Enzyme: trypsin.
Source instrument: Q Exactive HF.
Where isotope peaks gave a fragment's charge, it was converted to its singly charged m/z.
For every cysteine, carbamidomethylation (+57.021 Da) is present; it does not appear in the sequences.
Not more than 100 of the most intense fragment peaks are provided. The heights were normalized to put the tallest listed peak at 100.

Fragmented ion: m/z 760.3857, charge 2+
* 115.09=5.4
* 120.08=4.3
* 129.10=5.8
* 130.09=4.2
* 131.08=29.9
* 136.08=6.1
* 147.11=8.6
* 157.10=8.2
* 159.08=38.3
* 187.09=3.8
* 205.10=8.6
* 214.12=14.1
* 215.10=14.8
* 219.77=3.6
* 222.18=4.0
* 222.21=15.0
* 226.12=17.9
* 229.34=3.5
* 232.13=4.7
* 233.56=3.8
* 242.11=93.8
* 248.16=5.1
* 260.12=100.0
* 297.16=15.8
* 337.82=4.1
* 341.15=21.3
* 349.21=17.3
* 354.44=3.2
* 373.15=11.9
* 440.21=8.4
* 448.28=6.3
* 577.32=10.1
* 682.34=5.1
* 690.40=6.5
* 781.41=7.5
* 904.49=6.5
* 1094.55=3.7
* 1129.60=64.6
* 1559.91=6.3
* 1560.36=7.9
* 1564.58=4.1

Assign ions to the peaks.
y(1) (147.11); y(2) (248.16); y(3) (349.21); y(4) (448.28); y(5) (577.32); y(6) (690.40); y(8) (904.49); y(10) (1129.60); b(2) (159.08); b(3) (260.12); y(1)-H2O (129.10); y(1)-NH3 (130.09); b(3)-H2O (242.11); b(4)-H2O (373.15); a(2) (131.08); a(3) (232.13); int(DV) (215.10); int(PQ) (226.12); int(PQD) (341.15); int(PQDV) (440.21); int(PQDVLE) (682.34)

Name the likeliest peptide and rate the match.
1) SATMPQDVLEVTTK [99%]

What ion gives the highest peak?
The signal at m/z 260.12 is annotated b(3): the first 3 residues (SAT), charge 1+.

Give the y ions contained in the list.
y1, y2, y3, y4, y5, y6, y8 and y10.

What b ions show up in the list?
b2 and b3.